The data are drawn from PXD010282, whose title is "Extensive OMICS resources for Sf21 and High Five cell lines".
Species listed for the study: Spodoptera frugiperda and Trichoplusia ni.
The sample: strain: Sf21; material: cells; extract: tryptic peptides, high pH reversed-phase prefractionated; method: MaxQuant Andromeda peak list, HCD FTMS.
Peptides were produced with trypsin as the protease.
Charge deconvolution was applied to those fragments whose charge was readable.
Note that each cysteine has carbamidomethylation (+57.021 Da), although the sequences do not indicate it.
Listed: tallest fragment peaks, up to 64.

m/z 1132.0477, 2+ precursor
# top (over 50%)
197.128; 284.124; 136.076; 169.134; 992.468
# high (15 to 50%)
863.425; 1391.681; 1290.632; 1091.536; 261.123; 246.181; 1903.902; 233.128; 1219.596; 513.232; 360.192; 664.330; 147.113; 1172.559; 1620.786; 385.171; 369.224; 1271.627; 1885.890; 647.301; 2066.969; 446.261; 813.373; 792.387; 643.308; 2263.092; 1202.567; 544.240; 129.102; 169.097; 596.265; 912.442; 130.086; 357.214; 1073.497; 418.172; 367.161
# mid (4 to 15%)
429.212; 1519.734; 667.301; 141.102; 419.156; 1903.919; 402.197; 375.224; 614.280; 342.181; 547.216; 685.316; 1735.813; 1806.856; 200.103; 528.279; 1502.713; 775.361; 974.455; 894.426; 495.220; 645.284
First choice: VPYPADTQTAQVEAQW(diox)AEVK
Confidence: 90%
PTMs: dioxidation on W16
Elemental formula: C100H151N25O35
Calculated mass: 2262.0804 Da
Mass error: +0.2 ppm
Matched intensity: 89%
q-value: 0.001
Protein: ATP synthase subunit d, mitochondrial (LOC118272318, A0A2H1W3Y3)
Location: 78-97
Observed mass: 2262.081 Da
Ion assignments:
* 129.102 = y1-H2O
* 130.086 = y1-NH3
* 136.076 = immonium Y
* 141.102 = internal PA-CO
* 147.113 = y1
* 169.097 = internal PA
* 169.134 = a2
* 197.128 = b2
* 200.103 = internal AQ
* 233.128 = internal PY-CO
* 246.181 = y2
* 261.123 = internal PY
* 284.124 = internal PAD
* 342.181 = b3-H2O
* 357.214 = y3-H2O
* 360.192 = b3
* 375.224 = y3
* 385.171 = internal PADT
* 402.197 = internal TQTA
* 418.172 = internal AQW(diox)
* 419.156 = internal W(diox)AE
* 429.212 = internal PYPA
* 446.261 = y4
* 513.232 = internal PADTQ
* 528.279 = b5
* 544.240 = internal PYPAD
* 547.216 = internal EAQW(diox)
* 614.280 = internal PADTQT
* 643.308 = b6
* 645.284 = internal PYPADT
* 647.301 = y5-NH3
* 664.330 = y5
* 775.361 = y6-NH3
* 792.387 = y6
* 863.425 = y7
* 974.455 = y8-H2O
* 992.468 = y8
* 1091.536 = y9
* 1172.559 = b11
* 1202.567 = y10-NH3
* 1219.596 = y10
* 1271.627 = b12
* 1290.632 = y11
* 1391.681 = y12
* 1502.713 = y13-NH3
* 1519.734 = y13
* 1620.786 = y14
* 1735.813 = y15
* 1806.856 = y16
* 1885.890 = y17-H2O
* 1903.902 = y17
* 2066.969 = y18
* 2263.092 = prec